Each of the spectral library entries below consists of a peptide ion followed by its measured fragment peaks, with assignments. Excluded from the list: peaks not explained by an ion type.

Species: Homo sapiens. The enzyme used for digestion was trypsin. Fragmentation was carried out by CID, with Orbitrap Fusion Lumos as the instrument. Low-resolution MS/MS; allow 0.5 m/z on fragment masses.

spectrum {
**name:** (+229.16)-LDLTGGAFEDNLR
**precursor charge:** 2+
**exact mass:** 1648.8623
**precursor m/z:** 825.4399
    Peak m/z          int          Ion
--------------------------------------
       343.2           19           b1
       402.2           64           y3
       403.2           21   y3 isotope
       458.2          100           b2
       459.3           40   b2 isotope
       517.2           30           y4
       571.3           26           b3
       672.4           24           b4
       729.5           18           b5
       793.5           22           y6
       794.6           12   y6 isotope
       857.5           18           b7
       978.4           19           y9
      1079.4           27          y10
      1133.5           17           b9
      1192.6           38          y11
      1248.6           40          b10
      1307.6           14          y12
}
How sure: 0.99

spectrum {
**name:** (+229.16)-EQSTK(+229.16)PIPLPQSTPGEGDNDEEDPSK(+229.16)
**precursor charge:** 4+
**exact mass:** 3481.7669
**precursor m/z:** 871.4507
    Peak m/z          int          Ion
--------------------------------------
       280.8            6         y3++
       376.3            6           y1
       463.3            5           y2
       516.9           14         b5++
       560.4           54           y3
       561.3           12   y3 isotope
       622.1           63         b7++
       668.0            4        y10++
       675.4           25     y4 or b4
       727.2          100         b9++
       804.4           11           y5
       805.5            4   y5 isotope
       809.3           39        y13++
       839.4           18        b11++
       903.6            4        y15++
       924.8           22    b13-H2O++
       933.5           59           y6
      1016.1           11        y17++
      1075.3           18        b16++
      1103.8            3        b17++
      1121.3            9        y19++
      1218.3            4        b19++
      1334.5            3          y10
      1462.5           25        b23++
      1617.6            6          y13
      1618.6            5  y13 isotope
}
How sure: 0.99

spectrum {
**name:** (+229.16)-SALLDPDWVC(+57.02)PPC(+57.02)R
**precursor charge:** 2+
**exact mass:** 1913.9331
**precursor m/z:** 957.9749
    Peak m/z          int          Ion
--------------------------------------
       388.2            6           b2
       389.2            2   b2 isotope
       473.3            2           a3
       501.3           11           b3
       502.3            4   b3 isotope
       529.3            8           y4
       530.2            3   y4 isotope
       614.4           10           b4
       689.3            4           y5
       729.5          100           b5
       730.4           57   b5 isotope
       788.3            2           y6
       941.5           17           b7
       974.4           26           y7
      1186.5           62           y9
      1226.6            3           b9
      1301.4            5          y10
      1386.6            3          b10
      1414.6            3          y11
}
How sure: 0.99

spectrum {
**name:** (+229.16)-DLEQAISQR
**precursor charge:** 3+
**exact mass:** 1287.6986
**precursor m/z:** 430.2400
    Peak m/z          int          Ion
--------------------------------------
       252.2           16         y4++
       287.7            9         y5++
       294.2           11         b3++
       303.1           13           y2
       342.8           10     y6-H2O++
       345.2            3           b1
       351.7           19         y6++
       358.2           62         b4++
       390.2           89           y3
       391.2            6   y3 isotope
       393.8          100         b5++
       450.2           44         b6++
       458.3           14           b2
       493.7           15         b7++
       503.3           67           y4
       504.3            7   y4 isotope
       574.3           37           y5
       575.3            5   y5 isotope
       587.3           30           b3
       588.3            3   b3 isotope
       702.4            3           y6
       715.4           23           b4
       716.3            3   b4 isotope
       786.4           35           b5
       787.4            6   b5 isotope
}
How sure: 0.99